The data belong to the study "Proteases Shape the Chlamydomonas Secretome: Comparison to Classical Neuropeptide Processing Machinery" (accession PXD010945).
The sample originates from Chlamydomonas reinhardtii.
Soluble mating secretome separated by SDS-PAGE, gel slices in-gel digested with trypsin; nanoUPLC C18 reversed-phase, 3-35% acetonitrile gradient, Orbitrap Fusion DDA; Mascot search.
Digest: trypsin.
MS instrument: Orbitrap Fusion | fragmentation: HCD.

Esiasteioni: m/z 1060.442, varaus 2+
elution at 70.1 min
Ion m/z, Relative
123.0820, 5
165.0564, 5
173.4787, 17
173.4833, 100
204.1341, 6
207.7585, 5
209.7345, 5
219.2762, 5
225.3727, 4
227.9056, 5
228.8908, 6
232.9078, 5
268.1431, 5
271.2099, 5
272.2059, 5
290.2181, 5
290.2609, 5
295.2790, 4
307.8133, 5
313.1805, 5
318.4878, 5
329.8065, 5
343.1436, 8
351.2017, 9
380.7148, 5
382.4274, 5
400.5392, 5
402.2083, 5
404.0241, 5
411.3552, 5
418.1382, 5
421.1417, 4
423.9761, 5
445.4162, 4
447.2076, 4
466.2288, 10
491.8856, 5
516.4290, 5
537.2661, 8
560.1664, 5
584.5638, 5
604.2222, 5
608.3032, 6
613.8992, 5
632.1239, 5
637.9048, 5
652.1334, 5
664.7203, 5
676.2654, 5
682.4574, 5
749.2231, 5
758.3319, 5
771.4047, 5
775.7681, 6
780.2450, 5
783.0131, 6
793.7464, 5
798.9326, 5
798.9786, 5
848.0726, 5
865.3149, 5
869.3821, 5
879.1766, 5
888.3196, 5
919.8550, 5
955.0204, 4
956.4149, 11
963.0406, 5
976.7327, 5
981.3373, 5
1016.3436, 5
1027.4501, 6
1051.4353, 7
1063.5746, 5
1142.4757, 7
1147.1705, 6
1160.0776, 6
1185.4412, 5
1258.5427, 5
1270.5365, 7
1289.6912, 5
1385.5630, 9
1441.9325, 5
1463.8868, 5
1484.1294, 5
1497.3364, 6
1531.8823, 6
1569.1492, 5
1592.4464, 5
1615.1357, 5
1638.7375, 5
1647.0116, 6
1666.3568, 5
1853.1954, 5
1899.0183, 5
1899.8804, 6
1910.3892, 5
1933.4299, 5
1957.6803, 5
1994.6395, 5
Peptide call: LSC(+57.02)TC(+57.02)LDGADASTC(+57.02)AADFGK
How sure: 0.99
Molecular formula: C84H134N24O34S3
Theoretical neutral mass: 2118.8656 Da
Explained intensity: 16%
Bond coverage: 11 of 19
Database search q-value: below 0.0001
Protein: Hydroxyproline-rich glycoprotein (CHLRE_02g089500v5, A0A2K3E166)
Protein positions: 81-100
Taxon: Chlamydomonas reinhardtii
Neutral mass: 2118.869 Da
Stretches of unproven order: L1-L6, G8-A9, T13-C14, G19-K20
Annotation: y2 204.13; b3-H2O 343.14; y3 351.20; y4 466.23; y5 537.27; b5-H2O 604.22; y6 608.30; y8 869.38; y9 956.41; y10 1027.45; precursor-H2O^2+ 1051.44; y11 1142.48; y13 1270.54; y14 1385.56